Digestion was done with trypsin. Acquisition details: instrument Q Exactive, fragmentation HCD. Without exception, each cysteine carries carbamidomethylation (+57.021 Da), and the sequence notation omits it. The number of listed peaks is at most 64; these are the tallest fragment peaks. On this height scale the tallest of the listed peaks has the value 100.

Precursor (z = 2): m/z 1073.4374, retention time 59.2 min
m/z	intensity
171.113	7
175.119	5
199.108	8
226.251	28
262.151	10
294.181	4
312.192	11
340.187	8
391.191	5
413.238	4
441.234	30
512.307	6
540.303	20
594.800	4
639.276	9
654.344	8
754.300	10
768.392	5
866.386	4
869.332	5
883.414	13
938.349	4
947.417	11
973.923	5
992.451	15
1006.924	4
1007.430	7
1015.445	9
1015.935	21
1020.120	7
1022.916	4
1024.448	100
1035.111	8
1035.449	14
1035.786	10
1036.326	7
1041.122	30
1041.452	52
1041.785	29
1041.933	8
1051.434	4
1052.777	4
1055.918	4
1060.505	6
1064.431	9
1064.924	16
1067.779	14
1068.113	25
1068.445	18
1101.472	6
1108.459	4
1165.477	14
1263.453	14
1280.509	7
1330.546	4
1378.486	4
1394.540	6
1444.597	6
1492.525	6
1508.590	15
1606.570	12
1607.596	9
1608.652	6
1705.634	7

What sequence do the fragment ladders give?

Neutral mass 2144.860 Da (precursor m/z 1073.4374, 2+).

y ladder from the C-terminus, baseline water + proton = 19.018:
y1 175.119: +156.101 = R
y2 262.151: +87.032 = S
y3 391.191: +129.040 = E
y5 639.276: +248.085 = a gap that could be M(+15.99) + T
y6 754.300: +115.024 = D
y7 869.332: +115.032 = D
y8 1036.326: +166.994 = S(+79.97)
y ion 1263.453: +227.127 = a gap that could be A + R, or L/I + N, or Q + V
y ion 1378.486: +115.033 = D
y ion 1492.525: +114.039 = N
y ion 1606.570: +114.045 = N
y ion 1705.634: +99.064 = V
Remaining mass between the last y ion and MH+: 440.23 = residues left unassigned

b series from the N-terminal end, starting value H+ (1.007):
b2 199.108: +198.101 = a gap that could be P + T
b3 312.192: +113.084 = L/I
b4 441.234: +129.042 = E
b5 540.303: +99.069 = V
b6 654.344: +114.041 = N
b7 768.392: +114.048 = N
b8 883.414: +115.022 = D
b ion 1608.652: +725.238 = residues left unassigned

From b 1608.652, y 639.276 and the neutral mass: 101.05 = T
From b 1608.652, y 391.191 and the neutral mass: 147.03 = M(+15.99)

Result: {198.101}LEVNND{227.127}S(ph)DDTM(ox)ESR, incomplete where a mass is shown. I and L are not distinguished.

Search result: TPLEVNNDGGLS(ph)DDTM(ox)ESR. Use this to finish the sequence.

198.101 = TP (calculated 198.100)
227.127 = GGL (calculated 227.127)
Its calculated mass is 2144.857 Da, and the precursor gives 2144.860.

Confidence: 0.99
What each peak is:
  175.12 y1
  262.15 y2
  391.19 y3
  639.28 y5
  754.30 y6
  869.33 y7
  1036.33 y8
  1263.45 y11
  1378.49 y12
  1492.53 y13
  1606.57 y14
  1705.63 y15
  1022.92 y18 2+
  199.11 b2
  312.19 b3
  441.23 b4
  540.30 b5
  654.34 b6
  768.39 b7
  883.41 b8
  1608.65 b15
  938.35 y8-H3PO4
  1051.43 y9-H3PO4
  1108.46 y10-H3PO4
  1165.48 y11-H3PO4
  1280.51 y12-H3PO4
  1394.54 y13-H3PO4
  1508.59 y14-H3PO4
  973.92 y18-H3PO4 2+
  294.18 b3-H2O
  866.39 b8-NH3
  171.11 a2
  413.24 a4
  512.31 a5
  1024.45 prec-H3PO4 2+
  1064.43 prec-H2O 2+
  1064.92 prec-NH3 2+
  340.19 internal PLE